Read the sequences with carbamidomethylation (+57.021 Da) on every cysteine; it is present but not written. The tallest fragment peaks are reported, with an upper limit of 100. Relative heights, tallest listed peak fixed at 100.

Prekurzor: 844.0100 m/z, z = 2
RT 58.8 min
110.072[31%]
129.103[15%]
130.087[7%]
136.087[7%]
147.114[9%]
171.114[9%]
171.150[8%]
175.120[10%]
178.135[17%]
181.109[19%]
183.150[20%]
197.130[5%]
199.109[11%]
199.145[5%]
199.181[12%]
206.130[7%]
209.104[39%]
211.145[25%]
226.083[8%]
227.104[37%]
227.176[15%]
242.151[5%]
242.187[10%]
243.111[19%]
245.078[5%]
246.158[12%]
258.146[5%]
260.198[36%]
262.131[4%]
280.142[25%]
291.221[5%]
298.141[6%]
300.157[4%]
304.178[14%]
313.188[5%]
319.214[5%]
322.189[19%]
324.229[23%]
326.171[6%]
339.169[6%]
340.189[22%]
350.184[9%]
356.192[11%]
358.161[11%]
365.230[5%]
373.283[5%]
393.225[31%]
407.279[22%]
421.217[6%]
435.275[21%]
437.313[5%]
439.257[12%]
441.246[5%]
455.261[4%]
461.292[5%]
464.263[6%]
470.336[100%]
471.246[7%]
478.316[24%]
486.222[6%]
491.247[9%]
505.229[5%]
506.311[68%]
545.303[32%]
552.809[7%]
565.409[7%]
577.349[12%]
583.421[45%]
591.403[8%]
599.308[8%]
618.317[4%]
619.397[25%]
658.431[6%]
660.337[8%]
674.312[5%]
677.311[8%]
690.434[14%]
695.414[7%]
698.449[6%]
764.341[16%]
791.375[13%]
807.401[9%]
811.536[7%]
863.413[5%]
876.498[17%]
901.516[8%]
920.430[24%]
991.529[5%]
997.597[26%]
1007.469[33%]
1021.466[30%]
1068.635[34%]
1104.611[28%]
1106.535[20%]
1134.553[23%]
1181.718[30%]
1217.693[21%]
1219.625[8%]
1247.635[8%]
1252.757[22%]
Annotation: 147.114 -> y1; 260.198 -> y2; 373.283 -> y3; 470.336 -> y4; 583.421 -> y5; 698.449 -> y6; 811.536 -> y7; 997.597 -> y9; 1068.635 -> y10; 1181.718 -> y11; 1252.757 -> y12; 695.414 -> y13++; 227.176 -> b2; 435.275 -> b4; 506.311 -> b5; 619.397 -> b6; 690.434 -> b7; 876.498 -> b9; 1104.611 -> b11; 552.809 -> b11++; 1217.693 -> b12; 129.103 -> y1-H2O; 130.087 -> y1-NH3; 242.187 -> y2-H2O; 365.230 -> b8-H2O++; 199.181 -> a2; 407.279 -> a4; 478.316 -> a5; 591.403 -> a6; 242.151 -> int(IAG); 280.142 -> int(AHA); 300.157 -> int(GEL); 313.188 -> int(AIAG); 322.189 -> int(LAH); 324.229 -> int(LPI); 326.171 -> int(DLP); 358.161 -> int(ELD); 393.225 -> int(LAHA); 437.313 -> int(LPIL); 439.257 -> int(LDLP); 471.246 -> int(ELDL); 110.072 -> imm. H
Shortlist:
- LLAHAIAGELDLPILK | probable, 90%
PTMs: none
Molecular formula: C79H135N19O21
Theoretical neutral mass: 1686.0080 Da
Explained intensity: 55%
Bond coverage: 13 of 15
Source protein: Nuclear valosin-containing protein-like (NVL, O15381)
Protein's organism: Homo sapiens
Neutral mass: 1686.005 Da

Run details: In terms of species, the sample is from Homo sapiens. Fragmented using HCD.